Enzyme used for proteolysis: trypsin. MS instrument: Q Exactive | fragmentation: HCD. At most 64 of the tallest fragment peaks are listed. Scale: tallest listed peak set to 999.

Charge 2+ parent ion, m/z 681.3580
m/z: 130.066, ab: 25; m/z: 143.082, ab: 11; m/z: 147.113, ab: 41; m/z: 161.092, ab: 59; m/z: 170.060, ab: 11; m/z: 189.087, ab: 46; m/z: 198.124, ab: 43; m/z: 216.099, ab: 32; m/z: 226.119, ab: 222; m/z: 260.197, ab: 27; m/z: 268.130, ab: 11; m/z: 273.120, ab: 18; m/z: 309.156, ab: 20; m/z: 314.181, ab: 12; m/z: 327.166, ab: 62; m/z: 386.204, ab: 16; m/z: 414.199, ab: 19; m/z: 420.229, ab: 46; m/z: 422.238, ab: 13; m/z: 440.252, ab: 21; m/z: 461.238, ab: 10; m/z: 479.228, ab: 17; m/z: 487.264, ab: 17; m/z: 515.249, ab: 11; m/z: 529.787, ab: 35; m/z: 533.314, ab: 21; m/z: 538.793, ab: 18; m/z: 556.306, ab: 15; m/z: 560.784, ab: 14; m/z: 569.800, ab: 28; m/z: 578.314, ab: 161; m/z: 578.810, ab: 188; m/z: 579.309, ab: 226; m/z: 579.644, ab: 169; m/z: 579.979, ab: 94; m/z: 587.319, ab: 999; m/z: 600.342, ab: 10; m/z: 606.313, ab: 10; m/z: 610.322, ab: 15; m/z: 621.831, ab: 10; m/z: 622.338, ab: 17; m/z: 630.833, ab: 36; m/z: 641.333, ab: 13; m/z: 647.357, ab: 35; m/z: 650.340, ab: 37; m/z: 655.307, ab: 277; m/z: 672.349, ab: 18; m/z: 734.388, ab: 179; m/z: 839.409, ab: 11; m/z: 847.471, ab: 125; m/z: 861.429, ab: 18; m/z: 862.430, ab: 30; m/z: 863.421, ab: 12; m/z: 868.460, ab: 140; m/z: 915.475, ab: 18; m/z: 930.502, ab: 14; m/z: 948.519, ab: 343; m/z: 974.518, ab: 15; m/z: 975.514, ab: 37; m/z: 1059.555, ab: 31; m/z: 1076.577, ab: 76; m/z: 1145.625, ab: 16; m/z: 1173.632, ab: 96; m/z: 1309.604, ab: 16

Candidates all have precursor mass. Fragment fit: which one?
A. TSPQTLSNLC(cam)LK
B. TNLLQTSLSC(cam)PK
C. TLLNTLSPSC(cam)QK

A, which is TSPQTLSNLC(cam)LK. The b and y ions that match come to 16 for A, 3 for B and 2 for C.

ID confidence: firm
Labelled peaks:
m/z 147.11: y1
m/z 161.09: a2
m/z 189.09: b2
m/z 198.12: PQ-CO internal
m/z 226.12: PQ internal
m/z 260.20: y2
m/z 268.13: b3-H2O
m/z 309.16: PQT-H2O internal
m/z 327.17: PQT internal
m/z 414.20: b4
m/z 420.23: y3
m/z 440.25: PQTL internal
m/z 515.25: b5
m/z 529.79: y9-H2O²⁺
m/z 533.31: y4
m/z 538.79: y9²⁺
m/z 578.31: y10-H2O²⁺
m/z 578.81: y10-NH3²⁺
m/z 579.31: y10-NH3²⁺+i
m/z 587.32: y10²⁺
m/z 610.32: b6-H2O
m/z 621.83: y11-H2O²⁺
m/z 630.83: y11²⁺
m/z 647.36: y5
m/z 672.35: parent-H2O²⁺
m/z 734.39: y6
m/z 847.47: y7
m/z 930.50: y8-H2O
m/z 948.52: y8
m/z 1059.56: y9-NH3
m/z 1076.58: y9
m/z 1173.63: y10
Further peaks fit a co-eluting peptide: NTGIIC(cam)TIGPASR, 2+, precursor 680.36. Ions: b2 216.10, b3 273.12, b4 386.20, y5 487.26, y8 861.43